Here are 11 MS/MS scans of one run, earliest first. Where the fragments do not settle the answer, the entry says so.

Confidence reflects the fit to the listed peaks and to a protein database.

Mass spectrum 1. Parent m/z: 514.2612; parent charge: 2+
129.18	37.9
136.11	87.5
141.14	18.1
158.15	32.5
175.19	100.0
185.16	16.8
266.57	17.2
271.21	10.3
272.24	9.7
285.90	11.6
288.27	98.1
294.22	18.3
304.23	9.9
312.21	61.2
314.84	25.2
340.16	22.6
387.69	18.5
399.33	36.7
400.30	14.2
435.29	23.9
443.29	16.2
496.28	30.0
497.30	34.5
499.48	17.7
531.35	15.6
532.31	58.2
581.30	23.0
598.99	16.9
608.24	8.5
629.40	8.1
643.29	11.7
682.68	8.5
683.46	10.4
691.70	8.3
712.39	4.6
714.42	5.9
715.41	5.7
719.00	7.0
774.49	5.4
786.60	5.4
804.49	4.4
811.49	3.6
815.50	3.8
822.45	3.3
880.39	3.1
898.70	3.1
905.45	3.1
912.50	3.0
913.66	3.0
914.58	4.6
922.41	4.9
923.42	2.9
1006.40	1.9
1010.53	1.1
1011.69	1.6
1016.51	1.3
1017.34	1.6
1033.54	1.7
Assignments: no assignments
Possible sequences: unidentified
Precursor neutral mass: 1026.508 Da

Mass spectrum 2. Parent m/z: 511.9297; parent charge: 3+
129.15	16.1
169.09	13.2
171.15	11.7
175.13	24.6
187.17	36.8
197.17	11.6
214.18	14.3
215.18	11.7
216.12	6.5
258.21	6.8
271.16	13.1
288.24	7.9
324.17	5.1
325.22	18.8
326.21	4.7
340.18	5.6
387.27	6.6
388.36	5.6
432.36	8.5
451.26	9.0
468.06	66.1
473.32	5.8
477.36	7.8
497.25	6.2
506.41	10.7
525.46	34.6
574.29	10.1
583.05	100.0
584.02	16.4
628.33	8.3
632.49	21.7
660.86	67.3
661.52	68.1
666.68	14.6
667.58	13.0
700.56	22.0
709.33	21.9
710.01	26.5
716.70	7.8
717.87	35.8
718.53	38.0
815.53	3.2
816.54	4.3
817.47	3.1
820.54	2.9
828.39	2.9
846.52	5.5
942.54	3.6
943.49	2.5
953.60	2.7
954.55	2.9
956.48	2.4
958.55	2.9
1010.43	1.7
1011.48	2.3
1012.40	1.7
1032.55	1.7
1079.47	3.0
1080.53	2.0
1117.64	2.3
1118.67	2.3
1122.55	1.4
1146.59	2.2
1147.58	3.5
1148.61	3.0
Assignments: y10++ (583.05); y12++ (660.86); y8++ (468.06); y13++ (717.87); y9++ (525.46); y1 (175.13); y13-NH3++ or y13-H2O++ (709.33); y11++ (632.49); b2 (214.18); b3 (271.16); b2-NH3 (197.17); y7++ (432.36); y7-NH3 (846.52); y10-NH3 (1147.58); y10-NH3 M+1 (1148.61); y10-H2O (1146.59)
Possible sequences:
1. VNGVDDAANFRTVR 98%
Explained intensity: 48%
Precursor neutral mass: 1532.767 Da

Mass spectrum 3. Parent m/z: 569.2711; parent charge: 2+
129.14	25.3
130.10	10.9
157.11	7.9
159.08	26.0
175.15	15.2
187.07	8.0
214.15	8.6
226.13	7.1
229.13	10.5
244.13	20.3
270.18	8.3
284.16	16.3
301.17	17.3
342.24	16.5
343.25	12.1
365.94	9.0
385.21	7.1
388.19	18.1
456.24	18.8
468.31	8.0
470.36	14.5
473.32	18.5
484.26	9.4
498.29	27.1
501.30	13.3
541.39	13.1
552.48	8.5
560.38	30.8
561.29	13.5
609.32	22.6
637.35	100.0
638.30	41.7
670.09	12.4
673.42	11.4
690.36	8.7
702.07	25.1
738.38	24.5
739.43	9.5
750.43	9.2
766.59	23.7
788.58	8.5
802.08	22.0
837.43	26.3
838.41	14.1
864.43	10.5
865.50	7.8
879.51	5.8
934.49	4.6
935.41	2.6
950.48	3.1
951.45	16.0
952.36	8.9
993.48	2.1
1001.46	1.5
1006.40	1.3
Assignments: y5 (637.35); y5 M+1 (638.30); p-H2O++ (560.38); b4 (388.19); y1 (175.15); b5 (501.30); y7 (864.43); b5-NH3 (484.26); y6 (750.43); y1-H2O (157.11); y8 (993.48)
Possible sequences:
1. SGENIPMAYR 85%
Explained intensity: 31%
Precursor neutral mass: 1136.528 Da

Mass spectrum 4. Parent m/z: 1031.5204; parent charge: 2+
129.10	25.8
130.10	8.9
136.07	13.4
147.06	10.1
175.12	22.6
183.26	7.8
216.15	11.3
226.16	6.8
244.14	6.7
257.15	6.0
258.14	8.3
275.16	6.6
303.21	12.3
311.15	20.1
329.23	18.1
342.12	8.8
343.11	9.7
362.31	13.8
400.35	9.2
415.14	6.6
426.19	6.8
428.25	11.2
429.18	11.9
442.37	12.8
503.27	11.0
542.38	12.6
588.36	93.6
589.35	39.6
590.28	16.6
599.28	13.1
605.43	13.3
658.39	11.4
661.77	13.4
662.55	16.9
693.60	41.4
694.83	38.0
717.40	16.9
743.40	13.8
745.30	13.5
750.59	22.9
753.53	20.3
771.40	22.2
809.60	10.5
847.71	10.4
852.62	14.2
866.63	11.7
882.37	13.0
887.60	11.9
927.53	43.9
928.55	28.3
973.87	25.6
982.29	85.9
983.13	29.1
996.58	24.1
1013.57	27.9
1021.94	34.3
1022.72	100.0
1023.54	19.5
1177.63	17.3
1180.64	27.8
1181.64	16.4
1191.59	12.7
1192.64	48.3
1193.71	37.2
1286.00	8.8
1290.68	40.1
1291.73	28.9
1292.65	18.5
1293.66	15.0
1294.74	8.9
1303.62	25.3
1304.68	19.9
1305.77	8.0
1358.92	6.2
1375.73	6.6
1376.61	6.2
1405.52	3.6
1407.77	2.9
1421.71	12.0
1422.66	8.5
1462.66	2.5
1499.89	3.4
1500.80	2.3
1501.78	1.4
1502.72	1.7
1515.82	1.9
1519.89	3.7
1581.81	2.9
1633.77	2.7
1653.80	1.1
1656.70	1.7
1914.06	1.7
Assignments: no assignments
Possible sequences: not identified
Precursor neutral mass: 2061.026 Da

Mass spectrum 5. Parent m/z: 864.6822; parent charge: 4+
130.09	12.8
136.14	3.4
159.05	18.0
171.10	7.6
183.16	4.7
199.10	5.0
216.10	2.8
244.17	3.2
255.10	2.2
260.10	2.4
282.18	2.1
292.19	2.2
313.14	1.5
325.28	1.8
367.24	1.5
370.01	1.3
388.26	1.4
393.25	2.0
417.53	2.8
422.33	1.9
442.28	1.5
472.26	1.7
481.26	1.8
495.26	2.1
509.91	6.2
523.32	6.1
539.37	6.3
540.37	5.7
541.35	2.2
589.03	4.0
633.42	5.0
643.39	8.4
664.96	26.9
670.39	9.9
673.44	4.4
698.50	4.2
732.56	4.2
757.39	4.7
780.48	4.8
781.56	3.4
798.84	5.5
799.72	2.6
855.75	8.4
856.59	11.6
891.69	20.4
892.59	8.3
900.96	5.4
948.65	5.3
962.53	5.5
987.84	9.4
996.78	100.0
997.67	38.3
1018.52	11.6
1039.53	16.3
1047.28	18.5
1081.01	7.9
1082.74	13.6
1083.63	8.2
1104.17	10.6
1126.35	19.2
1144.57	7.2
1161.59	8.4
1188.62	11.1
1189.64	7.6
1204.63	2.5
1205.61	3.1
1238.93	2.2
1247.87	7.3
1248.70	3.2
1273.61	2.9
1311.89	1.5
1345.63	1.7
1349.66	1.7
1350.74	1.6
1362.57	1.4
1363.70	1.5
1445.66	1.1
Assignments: no assignments
Possible sequences: not identified
Precursor neutral mass: 3454.700 Da

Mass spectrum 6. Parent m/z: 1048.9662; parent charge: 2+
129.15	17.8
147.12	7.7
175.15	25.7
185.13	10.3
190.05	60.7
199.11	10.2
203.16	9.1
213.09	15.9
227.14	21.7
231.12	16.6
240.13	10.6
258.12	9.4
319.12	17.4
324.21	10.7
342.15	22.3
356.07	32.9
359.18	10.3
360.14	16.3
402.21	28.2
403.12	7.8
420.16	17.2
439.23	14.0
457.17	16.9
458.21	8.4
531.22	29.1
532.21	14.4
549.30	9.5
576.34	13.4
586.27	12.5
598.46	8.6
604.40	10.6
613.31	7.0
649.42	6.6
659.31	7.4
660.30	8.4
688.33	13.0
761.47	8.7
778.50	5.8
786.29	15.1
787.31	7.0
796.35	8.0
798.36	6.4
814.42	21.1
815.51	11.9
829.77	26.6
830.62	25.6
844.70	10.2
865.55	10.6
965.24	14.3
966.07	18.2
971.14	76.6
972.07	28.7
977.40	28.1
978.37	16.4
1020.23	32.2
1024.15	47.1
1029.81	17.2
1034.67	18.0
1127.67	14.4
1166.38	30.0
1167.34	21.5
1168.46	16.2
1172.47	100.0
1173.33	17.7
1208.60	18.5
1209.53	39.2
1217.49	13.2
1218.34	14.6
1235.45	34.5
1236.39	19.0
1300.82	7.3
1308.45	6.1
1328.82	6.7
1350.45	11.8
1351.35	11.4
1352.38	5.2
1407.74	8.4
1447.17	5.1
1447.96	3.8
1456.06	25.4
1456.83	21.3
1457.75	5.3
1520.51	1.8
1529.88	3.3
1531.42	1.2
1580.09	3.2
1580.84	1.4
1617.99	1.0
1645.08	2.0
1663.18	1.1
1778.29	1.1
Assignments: no assignments
Possible sequences: no reliable match
Precursor neutral mass: 2095.918 Da

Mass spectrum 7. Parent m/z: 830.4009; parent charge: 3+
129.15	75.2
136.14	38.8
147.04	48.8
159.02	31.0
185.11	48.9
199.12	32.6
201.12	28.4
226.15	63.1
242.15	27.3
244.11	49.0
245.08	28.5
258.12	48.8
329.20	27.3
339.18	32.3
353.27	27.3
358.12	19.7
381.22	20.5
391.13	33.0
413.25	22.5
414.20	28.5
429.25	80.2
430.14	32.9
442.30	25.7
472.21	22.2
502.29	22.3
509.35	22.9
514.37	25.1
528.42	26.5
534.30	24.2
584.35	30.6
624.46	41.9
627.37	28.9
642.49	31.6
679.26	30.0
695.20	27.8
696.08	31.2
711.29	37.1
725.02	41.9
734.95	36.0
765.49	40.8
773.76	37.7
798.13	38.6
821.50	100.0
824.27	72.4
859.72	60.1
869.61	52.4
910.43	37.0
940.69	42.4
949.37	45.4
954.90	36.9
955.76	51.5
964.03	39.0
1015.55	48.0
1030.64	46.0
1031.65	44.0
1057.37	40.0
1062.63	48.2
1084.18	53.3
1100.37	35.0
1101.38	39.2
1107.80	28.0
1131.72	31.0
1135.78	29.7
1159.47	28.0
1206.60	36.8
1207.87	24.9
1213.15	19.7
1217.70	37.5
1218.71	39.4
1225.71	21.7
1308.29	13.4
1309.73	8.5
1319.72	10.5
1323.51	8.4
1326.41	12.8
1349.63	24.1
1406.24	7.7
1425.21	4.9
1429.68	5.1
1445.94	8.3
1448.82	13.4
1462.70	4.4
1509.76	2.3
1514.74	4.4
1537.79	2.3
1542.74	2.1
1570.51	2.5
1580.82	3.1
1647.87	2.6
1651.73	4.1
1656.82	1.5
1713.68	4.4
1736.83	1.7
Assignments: no assignments
Possible sequences: none found
Precursor neutral mass: 2488.181 Da

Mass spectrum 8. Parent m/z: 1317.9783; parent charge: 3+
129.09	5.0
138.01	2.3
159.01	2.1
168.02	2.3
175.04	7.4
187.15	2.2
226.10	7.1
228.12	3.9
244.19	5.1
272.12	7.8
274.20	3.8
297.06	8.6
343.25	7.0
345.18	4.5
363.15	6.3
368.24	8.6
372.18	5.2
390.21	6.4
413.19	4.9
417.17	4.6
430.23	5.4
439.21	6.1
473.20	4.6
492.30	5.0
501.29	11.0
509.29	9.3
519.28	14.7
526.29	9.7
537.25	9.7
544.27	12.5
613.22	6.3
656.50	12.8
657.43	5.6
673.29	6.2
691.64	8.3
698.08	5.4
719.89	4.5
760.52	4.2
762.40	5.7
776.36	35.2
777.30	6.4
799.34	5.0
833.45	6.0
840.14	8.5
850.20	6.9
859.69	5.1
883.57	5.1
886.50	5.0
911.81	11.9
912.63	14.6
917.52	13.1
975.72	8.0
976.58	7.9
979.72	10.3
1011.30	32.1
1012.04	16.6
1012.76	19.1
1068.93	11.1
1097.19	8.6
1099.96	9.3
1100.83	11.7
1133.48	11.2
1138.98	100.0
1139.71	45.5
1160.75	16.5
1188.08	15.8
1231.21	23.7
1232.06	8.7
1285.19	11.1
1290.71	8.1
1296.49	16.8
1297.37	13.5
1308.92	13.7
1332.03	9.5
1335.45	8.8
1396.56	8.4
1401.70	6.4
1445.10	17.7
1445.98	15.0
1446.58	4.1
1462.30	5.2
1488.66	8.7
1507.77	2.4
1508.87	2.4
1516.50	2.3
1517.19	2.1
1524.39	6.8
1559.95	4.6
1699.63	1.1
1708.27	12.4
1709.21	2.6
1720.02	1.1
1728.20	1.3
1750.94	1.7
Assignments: no assignments
Possible sequences: unassigned
Precursor neutral mass: 3950.913 Da

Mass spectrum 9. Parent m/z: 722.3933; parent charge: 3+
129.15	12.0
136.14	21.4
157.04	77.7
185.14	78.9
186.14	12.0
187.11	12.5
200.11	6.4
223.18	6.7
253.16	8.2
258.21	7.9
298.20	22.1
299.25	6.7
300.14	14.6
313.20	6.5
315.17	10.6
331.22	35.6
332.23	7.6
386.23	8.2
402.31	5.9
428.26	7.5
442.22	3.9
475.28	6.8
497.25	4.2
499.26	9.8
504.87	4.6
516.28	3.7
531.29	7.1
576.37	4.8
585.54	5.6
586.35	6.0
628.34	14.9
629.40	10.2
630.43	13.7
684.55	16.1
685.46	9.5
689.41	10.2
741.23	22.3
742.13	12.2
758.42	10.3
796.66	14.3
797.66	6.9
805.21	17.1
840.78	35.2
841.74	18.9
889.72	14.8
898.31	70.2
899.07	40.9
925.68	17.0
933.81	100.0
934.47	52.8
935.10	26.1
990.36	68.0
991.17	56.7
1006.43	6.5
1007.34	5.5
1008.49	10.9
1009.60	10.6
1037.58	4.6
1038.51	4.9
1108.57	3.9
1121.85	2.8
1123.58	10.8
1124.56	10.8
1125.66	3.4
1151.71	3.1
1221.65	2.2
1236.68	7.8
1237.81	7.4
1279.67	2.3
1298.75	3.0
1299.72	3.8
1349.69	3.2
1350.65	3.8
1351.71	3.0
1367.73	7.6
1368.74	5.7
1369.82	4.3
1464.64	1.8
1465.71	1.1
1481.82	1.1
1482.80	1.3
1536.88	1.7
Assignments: no assignments
Possible sequences: unidentified
Precursor neutral mass: 2164.158 Da

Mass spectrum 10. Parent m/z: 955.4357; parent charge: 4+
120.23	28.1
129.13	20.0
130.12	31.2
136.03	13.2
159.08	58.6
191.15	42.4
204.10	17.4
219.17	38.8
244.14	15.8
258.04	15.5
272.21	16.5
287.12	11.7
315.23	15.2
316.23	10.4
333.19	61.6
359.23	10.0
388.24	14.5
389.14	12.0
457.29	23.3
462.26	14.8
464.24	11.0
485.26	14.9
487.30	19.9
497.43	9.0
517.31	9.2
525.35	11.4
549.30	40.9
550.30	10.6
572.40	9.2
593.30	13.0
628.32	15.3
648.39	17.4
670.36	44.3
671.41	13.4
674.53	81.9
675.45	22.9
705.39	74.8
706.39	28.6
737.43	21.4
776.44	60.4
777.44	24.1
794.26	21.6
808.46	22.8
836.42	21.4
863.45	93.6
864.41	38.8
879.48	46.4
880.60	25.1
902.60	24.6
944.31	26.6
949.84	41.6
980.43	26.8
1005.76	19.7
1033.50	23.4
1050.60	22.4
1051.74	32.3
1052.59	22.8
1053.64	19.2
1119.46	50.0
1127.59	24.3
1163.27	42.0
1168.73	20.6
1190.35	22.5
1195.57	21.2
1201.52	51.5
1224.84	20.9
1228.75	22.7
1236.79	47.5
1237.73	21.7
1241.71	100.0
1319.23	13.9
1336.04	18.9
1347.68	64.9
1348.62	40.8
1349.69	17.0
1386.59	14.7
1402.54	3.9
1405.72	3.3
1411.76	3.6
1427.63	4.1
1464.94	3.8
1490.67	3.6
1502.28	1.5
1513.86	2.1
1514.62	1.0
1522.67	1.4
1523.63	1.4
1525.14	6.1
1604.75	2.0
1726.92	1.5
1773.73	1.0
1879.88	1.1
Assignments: y9 (863.45); y14++ (674.53); y7 (705.39); y14 (1347.68); y3 or b3 (333.19); y8 (776.44); Imm-W (159.08); y30+++ (1119.46); b20++ (1236.79); a2 (191.15); y31+++ or b31+++ (1163.27); y5 (549.30); y14 M+1 (1348.62); b2 (219.17); y9 M+1 (864.41); y1-NH3 (130.12); y7 M+1 (706.39); y8 M+1 (777.44); y33+++ or b33+++ (1224.84); y1-H2O (129.13); y6 (648.39); y2 (204.10); b3-H2O or y3-H2O (315.23); y4 (462.26); b5 (593.30); y10++ (525.35); b4 (464.24); y5 M+1 (550.30); y29-H2O++ (1604.75)
Possible sequences:
1. FANMEEFINEDKQEMEKNLMPGSGWSAGVSEEGK 90%
Explained intensity: 49%
Precursor neutral mass: 3817.714 Da

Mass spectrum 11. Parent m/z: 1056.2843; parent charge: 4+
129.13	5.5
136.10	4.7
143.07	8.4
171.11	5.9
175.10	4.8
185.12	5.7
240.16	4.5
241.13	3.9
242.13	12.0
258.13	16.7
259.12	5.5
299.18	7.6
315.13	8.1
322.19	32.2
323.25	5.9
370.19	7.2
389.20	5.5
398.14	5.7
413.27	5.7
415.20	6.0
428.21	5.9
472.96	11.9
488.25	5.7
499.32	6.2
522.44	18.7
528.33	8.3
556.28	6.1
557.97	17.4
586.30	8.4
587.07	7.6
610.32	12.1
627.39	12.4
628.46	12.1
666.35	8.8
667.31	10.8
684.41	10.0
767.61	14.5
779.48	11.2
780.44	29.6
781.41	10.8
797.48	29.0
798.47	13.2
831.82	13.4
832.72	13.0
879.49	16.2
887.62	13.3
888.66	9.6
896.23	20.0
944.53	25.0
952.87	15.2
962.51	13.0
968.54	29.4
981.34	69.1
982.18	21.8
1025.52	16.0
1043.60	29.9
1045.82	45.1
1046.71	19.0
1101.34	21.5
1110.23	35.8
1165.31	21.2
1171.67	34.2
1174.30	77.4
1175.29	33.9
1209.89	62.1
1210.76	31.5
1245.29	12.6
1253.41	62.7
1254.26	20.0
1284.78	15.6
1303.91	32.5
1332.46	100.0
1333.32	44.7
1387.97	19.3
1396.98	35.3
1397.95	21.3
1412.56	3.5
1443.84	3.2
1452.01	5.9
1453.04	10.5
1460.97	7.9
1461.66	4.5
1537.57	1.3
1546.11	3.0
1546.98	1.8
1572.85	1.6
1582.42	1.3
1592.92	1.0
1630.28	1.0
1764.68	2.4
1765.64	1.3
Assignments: no assignments
Possible sequences: no reliable match
Precursor neutral mass: 4221.108 Da

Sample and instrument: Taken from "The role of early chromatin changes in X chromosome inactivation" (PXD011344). The sample under study is from Mus musculus. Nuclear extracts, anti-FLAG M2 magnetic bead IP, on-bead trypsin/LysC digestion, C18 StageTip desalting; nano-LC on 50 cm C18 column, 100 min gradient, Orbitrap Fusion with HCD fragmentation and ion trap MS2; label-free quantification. Sample details: strain: TX1072 female embryonic stem cell line or derived clone; material: embryonic stem cell nuclear extract; extract: anti-FLAG immunoprecipitation, on-bead digest. Protein digestion was performed with trypsin. Note that the data were acquired on Orbitrap Fusion with HCD fragmentation. Expect fragment mass errors of up to 0.5 m/z.